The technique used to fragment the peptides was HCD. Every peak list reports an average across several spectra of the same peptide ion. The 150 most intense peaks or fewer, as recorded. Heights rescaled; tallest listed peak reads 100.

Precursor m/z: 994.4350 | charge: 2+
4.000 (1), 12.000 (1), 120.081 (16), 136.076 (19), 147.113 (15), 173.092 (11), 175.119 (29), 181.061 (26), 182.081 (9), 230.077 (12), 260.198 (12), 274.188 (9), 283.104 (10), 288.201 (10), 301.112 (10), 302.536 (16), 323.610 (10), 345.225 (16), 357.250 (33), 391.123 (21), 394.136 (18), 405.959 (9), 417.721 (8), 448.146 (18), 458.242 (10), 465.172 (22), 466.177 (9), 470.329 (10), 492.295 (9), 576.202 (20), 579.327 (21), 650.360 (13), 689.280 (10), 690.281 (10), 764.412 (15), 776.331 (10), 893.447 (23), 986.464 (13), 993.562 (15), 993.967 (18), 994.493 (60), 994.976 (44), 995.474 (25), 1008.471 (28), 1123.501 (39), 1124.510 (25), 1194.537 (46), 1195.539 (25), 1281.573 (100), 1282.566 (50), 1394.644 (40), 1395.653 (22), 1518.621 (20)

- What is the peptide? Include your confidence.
  - EAY(+44.99)GQLSADDENASFAVR [99%]

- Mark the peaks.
  175.119 → y1
274.188 → y2
345.225 → y3
492.295 → y4
579.327 → y5
650.360 → y6
764.412 → y7
893.447 → y8
1008.471 → y9
1123.501 → y10
1194.537 → y11
1281.573 → y12
1394.644 → y13
391.123 → b3-H2O
448.146 → b4-H2O
576.202 → b5-H2O
690.281 → b6-NH3
776.331 → b7-H2O
173.092 → a2
394.136 → int(Y(+44.99)GQ)
465.172 → int(AY(+44.99)GQ)
120.081 → imm. F
136.076 → imm. Y
466.177 → int(AY(+44.99)GQ) isotope
1124.510 → y10 isotope
1195.539 → y11 isotope
1282.566 → y12 isotope
1395.653 → y13 isotope

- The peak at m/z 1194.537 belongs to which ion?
  The ion at m/z 1194.537 is y11, corresponding to the last 11 residues (ADDENASFAVR), charge 1+.

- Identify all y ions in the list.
  y1, y2, y3, y4, y5, y6, y7, y8, y9, y10, y11, y12 and y13.

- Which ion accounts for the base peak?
  The signal at m/z 1281.573 is annotated y12: the last 12 residues (SADDENASFAVR), charge 1+.